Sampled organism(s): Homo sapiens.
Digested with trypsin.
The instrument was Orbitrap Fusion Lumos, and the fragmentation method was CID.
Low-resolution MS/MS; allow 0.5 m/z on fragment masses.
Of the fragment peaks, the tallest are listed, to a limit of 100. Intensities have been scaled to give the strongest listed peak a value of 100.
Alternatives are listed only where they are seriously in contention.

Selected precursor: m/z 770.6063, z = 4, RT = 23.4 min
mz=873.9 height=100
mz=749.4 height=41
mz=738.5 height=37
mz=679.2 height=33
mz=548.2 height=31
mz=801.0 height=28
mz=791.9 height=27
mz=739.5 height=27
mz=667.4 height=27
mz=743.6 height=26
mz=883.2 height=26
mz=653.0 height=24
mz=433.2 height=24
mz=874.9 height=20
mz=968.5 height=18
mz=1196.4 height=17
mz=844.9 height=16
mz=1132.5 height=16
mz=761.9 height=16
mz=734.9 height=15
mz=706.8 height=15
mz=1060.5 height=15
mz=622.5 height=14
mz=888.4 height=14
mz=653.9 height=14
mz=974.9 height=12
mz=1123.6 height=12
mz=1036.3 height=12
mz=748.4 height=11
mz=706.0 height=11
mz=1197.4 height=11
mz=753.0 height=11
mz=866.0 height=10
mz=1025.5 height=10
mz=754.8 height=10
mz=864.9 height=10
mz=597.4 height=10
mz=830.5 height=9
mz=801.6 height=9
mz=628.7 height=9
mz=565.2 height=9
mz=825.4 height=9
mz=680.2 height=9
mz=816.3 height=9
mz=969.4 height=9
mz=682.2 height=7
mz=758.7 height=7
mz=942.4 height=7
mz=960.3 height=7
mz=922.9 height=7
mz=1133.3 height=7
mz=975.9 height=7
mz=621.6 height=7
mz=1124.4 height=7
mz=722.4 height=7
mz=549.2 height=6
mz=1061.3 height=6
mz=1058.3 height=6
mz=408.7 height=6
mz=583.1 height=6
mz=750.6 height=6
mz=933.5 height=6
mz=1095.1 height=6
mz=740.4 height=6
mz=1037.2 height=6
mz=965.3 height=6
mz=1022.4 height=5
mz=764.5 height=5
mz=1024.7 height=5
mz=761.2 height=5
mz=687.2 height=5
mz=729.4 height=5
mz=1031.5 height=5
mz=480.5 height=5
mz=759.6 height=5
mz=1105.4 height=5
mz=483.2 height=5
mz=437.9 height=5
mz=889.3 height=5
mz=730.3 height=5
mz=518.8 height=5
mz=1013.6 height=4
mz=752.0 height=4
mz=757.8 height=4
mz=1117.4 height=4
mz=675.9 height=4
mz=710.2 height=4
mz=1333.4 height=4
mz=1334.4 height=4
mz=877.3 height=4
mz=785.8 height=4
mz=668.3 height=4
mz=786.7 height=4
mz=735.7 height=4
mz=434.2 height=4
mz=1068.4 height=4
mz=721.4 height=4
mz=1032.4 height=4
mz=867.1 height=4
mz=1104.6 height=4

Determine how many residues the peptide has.
Length: 23 residues.

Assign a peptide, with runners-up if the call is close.
1. (tmt)-NNFTC(cam)VAC(cam)HPTEDC(cam)IASGHMDGK(tmt) (confidence 0.99)

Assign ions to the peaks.
y2 (433.2), y2 M+1 (434.2), y3 (548.2), y3 M+1 (549.2), y10++ (653.0), b9++ (667.4), y4 (679.2), y4 M+1 (680.2), y11++ (710.2), y18+++ (738.5), y5 (816.3), y13++ (825.4), b20+++ (844.9), y14-H2O++ (864.9), y14++ (873.9), b21+++ (883.2), b13++ (888.4), y7 (960.3), b6 (965.3), b14++ (968.5), y16++ (1022.4), y8 (1031.5), y8 M+1 (1032.4), b7 (1036.3), b7 M+1 (1037.2), b16++ (1060.5), b18-H2O++ (1123.6), b18++ (1132.5), b8 (1196.4), b8 M+1 (1197.4), b9 (1333.4), b9 M+1 (1334.4)

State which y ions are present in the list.
y2, y3, y4, y5, y7, y8, y10, y11, y13, y14, y16 and y18.

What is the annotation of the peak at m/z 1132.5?
You are looking at b18++ at m/z 1132.5, which corresponds to the first 18 residues (NNFTCVACHPTEDCIASG), charge 2+.

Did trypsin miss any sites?
It has none.

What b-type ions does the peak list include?
b6, b7, b8, b9, b13, b14, b16, b18, b20 and b21.